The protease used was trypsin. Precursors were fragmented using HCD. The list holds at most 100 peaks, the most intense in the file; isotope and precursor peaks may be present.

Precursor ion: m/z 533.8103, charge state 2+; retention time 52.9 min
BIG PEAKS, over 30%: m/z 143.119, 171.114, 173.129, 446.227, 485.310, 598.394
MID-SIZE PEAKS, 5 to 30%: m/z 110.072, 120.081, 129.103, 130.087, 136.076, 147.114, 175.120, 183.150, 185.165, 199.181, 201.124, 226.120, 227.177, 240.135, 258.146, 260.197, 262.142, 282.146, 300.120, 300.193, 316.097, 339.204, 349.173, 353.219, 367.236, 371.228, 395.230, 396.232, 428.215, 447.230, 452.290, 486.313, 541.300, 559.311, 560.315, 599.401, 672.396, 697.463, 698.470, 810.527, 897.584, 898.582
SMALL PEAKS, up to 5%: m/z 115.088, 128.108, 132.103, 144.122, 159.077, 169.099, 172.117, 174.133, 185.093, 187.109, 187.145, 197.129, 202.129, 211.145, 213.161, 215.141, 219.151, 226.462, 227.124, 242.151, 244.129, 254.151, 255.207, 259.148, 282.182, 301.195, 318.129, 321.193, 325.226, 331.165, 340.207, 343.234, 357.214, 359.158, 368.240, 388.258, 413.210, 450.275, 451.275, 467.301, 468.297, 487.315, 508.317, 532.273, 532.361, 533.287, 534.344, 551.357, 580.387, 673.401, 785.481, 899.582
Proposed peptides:
1) (-17.03)-QGILLTDVPK, fairly high, 90%
PTMs: cyclisation to pyroglutamate on the N-terminus | Chemical formula: C49H83N11O15 | Theoretical neutral mass: 1065.6070 Da | Backbone bonds with an ion: 5 of 9 | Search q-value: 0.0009 | Precursor neutral mass: 1065.606 Da | Residues whose order the peaks leave open: Q1-I3, T6-D7, V8-P9
Peaks accounted for: {"129.103": "y1-H2O+", "130.087": "y1-NH3+", "147.114": "y1+", "254.151": "a3+", "282.146": "b3+", "325.226": "y3-H2O+", "343.234": "y3+", "367.236": "a4+", "368.240": "a4+ isotope", "395.230": "b4+", "396.232": "b4+ isotope", "508.317": "b5+", "541.300": "y5-H2O+", "559.311": "y5+", "560.315": "y5+ isotope", "672.396": "y6+", "673.401": "y6+ isotope", "785.481": "y7+"}
Further peaks fit a co-eluting peptide: AVSLVLPQLK, charge 2, m/z 534.34; its peaks: b2+ 171.114, b3+ 258.146, y2+ 260.197, b4+ 371.228, y3+ 388.258, y4+ 485.310, y5+ 598.394, y6+ 697.463, y8+ 897.584